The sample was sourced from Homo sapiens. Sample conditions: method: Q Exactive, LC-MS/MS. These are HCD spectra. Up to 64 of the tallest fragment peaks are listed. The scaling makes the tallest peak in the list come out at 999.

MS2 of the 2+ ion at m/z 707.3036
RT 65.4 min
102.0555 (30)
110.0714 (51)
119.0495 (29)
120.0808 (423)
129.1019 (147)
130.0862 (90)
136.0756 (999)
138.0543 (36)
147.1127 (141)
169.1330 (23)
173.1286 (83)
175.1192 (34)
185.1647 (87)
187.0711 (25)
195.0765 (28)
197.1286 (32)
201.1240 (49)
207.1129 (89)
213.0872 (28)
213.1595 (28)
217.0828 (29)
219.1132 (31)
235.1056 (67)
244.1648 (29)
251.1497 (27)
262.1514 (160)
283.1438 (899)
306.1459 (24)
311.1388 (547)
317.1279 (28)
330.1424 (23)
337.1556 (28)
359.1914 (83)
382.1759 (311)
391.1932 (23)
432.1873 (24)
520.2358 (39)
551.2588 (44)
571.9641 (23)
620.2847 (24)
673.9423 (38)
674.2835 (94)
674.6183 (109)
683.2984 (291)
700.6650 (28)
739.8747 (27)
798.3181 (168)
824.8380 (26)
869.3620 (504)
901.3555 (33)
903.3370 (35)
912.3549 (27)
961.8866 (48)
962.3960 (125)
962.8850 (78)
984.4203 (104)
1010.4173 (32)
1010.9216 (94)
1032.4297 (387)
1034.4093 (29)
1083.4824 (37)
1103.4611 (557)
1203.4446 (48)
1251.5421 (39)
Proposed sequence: YFAYADYEESR
Assignment confidence: high, 99%
Modifications: none; Protein match: Cleavage stimulation factor subunit 3 (CSTF3, Q12996); Residues: 343-353; Organism: Homo sapiens; Stretches of unproven order: Y1-F2
Annotated peaks:
102.0555 (30) = imm(E)
110.0714 (51) = n/a
119.0495 (29) = n/a
120.0808 (423) = imm(F)
129.1019 (147) = n/a
130.0862 (90) = n/a
136.0756 (999) = imm(Y)
138.0543 (36) = n/a
147.1127 (141) = n/a
169.1330 (23) = n/a
173.1286 (83) = n/a
175.1192 (34) = y1
185.1647 (87) = n/a
187.0711 (25) = internal AD
195.0765 (28) = n/a
197.1286 (32) = n/a
201.1240 (49) = n/a
207.1129 (89) = internal AY-CO
213.0872 (28) = n/a
213.1595 (28) = n/a
217.0828 (29) = internal ES
219.1132 (31) = internal FA
235.1056 (67) = internal AY
244.1648 (29) = n/a
251.1497 (27) = n/a
262.1514 (160) = y2
283.1438 (899) = a2
306.1459 (24) = internal AYA
311.1388 (547) = b2
317.1279 (28) = n/a
330.1424 (23) = n/a
337.1556 (28) = n/a
359.1914 (83) = n/a
382.1759 (311) = b3
391.1932 (23) = y3
432.1873 (24) = n/a
520.2358 (39) = y4
551.2588 (44) = n/a
571.9641 (23) = n/a
620.2847 (24) = n/a
673.9423 (38) = n/a
674.2835 (94) = n/a
674.6183 (109) = n/a
683.2984 (291) = y5
700.6650 (28) = n/a
739.8747 (27) = n/a
798.3181 (168) = y6
824.8380 (26) = n/a
869.3620 (504) = y7
901.3555 (33) = n/a
903.3370 (35) = n/a
912.3549 (27) = n/a
961.8866 (48) = n/a
962.3960 (125) = n/a
962.8850 (78) = n/a
984.4203 (104) = n/a
1010.4173 (32) = n/a
1010.9216 (94) = n/a
1032.4297 (387) = y8
1034.4093 (29) = n/a
1083.4824 (37) = n/a
1103.4611 (557) = y9
1203.4446 (48) = n/a
1251.5421 (39) = n/a